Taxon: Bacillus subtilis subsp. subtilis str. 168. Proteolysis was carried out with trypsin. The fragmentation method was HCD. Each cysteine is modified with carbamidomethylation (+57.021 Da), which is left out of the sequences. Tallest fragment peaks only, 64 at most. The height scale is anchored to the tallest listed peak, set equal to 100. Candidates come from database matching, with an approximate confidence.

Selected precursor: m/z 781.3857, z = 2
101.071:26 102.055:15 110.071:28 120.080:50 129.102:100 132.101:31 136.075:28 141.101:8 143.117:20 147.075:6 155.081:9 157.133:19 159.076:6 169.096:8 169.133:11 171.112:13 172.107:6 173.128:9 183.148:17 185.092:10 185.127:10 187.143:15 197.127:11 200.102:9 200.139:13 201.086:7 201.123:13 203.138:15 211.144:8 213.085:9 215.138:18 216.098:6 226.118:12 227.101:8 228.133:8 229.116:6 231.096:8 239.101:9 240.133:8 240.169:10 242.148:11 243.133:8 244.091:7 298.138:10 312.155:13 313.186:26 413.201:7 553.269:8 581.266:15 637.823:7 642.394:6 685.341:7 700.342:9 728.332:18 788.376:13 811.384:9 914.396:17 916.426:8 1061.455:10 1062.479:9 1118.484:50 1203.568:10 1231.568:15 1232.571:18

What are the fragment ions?
- Imm-Q, 101.07
- Imm-E, 102.06
- Imm-H, 110.07
- Imm-F, 120.08
- y1, 132.10
- y2-H2O, 185.13
- y2, 203.14
- b3, 216.10
- y3-H2O, 313.19
- a6, 553.27
- b6, 581.27
- a7, 700.34
- b7, 728.33
- b9, 914.40
- b10, 1061.46
- b11, 1118.48
- a12, 1203.57
- b12, 1231.57
- b12 13C, 1232.57

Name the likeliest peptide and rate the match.
GGTEVHFGEFGIQAL [secure]

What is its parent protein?
Large ribosomal subunit protein uL16 (rplP, P14577), residues 23 to 37.

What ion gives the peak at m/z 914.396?
The ion b9 gives the peak at m/z 914.396; it corresponds to the first 9 residues (GGTEVHFGE), charge 1+.